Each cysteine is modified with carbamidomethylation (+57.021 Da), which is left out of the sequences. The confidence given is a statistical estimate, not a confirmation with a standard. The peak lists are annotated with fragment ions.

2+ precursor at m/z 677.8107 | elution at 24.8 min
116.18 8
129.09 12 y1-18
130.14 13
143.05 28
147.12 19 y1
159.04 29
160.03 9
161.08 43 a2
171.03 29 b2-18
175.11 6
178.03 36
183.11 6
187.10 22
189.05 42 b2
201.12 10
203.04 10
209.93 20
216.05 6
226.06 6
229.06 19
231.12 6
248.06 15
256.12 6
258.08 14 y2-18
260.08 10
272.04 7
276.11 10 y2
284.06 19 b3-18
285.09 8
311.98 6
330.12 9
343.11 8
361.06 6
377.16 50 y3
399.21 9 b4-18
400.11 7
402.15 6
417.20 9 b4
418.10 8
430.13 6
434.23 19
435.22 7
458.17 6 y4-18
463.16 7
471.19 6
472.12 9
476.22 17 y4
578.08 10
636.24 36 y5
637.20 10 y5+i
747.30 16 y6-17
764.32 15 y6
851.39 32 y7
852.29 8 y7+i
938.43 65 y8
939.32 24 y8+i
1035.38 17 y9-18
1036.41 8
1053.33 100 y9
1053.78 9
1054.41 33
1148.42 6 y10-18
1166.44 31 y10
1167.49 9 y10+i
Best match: STLDSSQCVTEK
Certainty: firm
Formula: C53H91N15O24S | Calculated monoisotopic mass: 1353.6082 Da | Precursor error: -1.0 ppm | Intensity explained: 59% | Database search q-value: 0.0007 | Peptide ends: one end was not made by the enzyme | Residues the ladder does not order: S1-T2

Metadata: Proteins were digested with trypsin. Acquired with HCD fragmentation. Fragment masses are of low resolution, good to about 0.5 m/z.